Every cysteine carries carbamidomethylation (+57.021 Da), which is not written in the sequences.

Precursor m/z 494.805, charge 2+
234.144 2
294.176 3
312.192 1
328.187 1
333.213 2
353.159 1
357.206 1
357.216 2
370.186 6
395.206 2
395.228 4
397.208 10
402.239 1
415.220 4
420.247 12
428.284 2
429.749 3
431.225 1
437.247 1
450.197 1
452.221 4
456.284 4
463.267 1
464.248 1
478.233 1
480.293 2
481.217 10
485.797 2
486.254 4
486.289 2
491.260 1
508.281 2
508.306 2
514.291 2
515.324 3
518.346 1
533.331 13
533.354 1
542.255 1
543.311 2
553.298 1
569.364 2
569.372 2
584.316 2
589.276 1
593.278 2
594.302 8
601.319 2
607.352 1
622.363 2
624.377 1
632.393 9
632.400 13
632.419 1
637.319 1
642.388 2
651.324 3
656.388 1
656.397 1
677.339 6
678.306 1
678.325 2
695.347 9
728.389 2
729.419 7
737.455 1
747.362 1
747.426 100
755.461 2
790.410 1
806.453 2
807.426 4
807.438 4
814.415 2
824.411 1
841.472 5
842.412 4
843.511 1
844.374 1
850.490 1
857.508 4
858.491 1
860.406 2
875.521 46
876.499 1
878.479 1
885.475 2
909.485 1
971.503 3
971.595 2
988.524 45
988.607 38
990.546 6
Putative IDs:
1. LKDVISVSK (0.99)
Calculated monoisotopic mass: 987.5964 Da | Matched intensity: 55% | Protein match: Transcription elongation factor GreA (greA, A0A3M7LEQ0) | Residues: 64-72 | Species: Chryseobacterium nematophagum
Fragment assignments:
* 234.14 = y2
* 328.19 = int. DVI
* 333.21 = y3
* 357.22 = b3
* 402.24 = y4-H2O
* 415.22 = int. DVIS
* 420.25 = y4
* 428.28 = a4
* 429.75 = y8-NH3++
* 456.28 = b4
* 485.80 = prec-H2O++
* 486.29 = prec-NH3++
* 515.32 = y5-H2O
* 533.33 = y5
* 569.36 = b5
* 632.40 = y6
* 656.40 = b6
* 729.42 = y7-H2O
* 737.46 = b7-H2O
* 747.43 = y7
* 755.46 = b7
* 857.51 = y8-H2O
* 858.49 = y8-NH3
* 875.52 = y8
* 988.61 = prec

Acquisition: Organism of origin: Chryseobacterium nematophagum. Sample details: material: culture supernatant (secreted proteins); genotype: wild type; time: overnight culture; extract: TCA precipitation. Protease used: trypsin. The peptides were measured on timsTOF HT.